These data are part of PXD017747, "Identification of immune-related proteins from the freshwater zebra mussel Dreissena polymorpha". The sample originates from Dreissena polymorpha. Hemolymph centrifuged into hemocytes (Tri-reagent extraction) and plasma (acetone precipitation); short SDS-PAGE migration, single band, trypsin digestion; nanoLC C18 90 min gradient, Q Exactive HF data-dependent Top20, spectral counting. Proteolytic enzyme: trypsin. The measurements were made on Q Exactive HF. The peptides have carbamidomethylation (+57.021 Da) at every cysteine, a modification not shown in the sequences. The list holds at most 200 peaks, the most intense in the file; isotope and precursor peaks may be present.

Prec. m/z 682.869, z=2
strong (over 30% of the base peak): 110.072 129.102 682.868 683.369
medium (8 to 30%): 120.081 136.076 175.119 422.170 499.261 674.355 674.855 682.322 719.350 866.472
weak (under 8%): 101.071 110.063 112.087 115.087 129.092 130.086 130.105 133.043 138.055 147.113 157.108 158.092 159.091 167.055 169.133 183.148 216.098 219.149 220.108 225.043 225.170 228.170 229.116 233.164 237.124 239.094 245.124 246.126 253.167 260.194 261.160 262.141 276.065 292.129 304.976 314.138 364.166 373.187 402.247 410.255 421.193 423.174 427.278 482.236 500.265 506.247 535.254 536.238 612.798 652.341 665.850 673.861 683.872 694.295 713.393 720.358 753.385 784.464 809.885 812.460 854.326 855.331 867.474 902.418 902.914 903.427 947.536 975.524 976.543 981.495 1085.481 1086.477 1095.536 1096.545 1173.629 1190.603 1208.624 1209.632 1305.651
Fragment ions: y1 at 175.119; y5 at 652.341; y6 at 753.385; y7 at 866.472; y8 at 981.495; y9 at 1095.536; y10 at 1208.624; b4 at 499.261; b6 at 713.393; b7 at 812.460; b8 at 975.524; b10 at 1190.603; y1-H2O at 157.108; y1-NH3 at 158.092; y2-NH3 at 245.124; y3-NH3 at 373.187; y4-NH3 at 536.238; b2-NH3 at 253.167; b4-NH3 at 482.236; a7 at 784.464; precursor-H2O++ at 673.861; precursor-NH3++ at 674.355; precursor++ at 682.868; int QS at 216.098; int DI at 229.116; int YQ at 292.129; Q immonium at 101.071; R-NH3 immonium at 112.087; Y immonium at 136.076; b4 isotope at 500.265; precursor-NH3++ isotope at 674.855; precursor++ isotope at 683.369; precursor++ 2nd isotope at 683.872; y7 isotope at 867.474; y9 isotope at 1096.545; y10 isotope at 1209.632
Best candidate: RINDITVYQSR (99%)
Molecular formula: C58H97N19O19
Calculated mass: 1363.7208 Da
Explained intensity: 63%
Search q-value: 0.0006
Protein match: C-type lectin domain-containing protein (DPMN_100969, A0A9D4R7X0)
Taxon: Dreissena polymorpha
Specificity: one end was not made by the enzyme
Stretches of unproven order: Q9-S10